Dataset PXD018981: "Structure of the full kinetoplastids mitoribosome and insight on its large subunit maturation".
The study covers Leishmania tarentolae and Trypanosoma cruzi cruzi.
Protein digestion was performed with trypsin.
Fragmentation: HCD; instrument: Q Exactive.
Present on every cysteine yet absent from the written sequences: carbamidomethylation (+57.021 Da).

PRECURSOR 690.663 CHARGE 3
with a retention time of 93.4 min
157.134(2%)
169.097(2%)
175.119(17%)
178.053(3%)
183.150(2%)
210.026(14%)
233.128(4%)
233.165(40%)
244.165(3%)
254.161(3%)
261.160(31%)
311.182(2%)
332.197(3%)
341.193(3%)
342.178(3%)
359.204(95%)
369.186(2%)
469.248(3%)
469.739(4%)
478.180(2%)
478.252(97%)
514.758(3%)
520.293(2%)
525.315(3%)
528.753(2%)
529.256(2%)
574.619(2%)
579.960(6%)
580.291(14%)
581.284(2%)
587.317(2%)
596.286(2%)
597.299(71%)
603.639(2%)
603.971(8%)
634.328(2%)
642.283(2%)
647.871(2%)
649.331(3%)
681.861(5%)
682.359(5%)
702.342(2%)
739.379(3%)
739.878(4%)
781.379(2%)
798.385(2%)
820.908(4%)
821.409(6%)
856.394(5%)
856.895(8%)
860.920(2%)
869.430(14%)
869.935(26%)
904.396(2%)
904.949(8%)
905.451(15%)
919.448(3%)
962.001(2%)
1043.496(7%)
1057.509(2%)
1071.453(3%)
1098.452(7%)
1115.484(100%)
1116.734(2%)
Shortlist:
#1 RYFETTMADPRDLDPSR	90%
Modifications: none
Theoretical neutral mass: 2068.9636 Da
Explained intensity: 61%
Backbone bonds with an ion: 7 of 16
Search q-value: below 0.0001
Precursor neutral mass: 2068.967 Da
Peaks accounted for:
y1+: 175.119
internal-PR: 254.161
y3-H2O+: 341.193
y3-NH3+: 342.178
y3+: 359.204
internal-DPR: 369.186
y8-H2O++: 469.248
y8-NH3++: 469.739
y8++: 478.252
y5+: 587.317
b4+: 596.286
internal-PRDLD: 597.299
y6+: 702.342
b6+: 798.385
b14++: 856.394
b14++ 13C: 856.895
b9-NH3+: 1098.452
b9+: 1115.484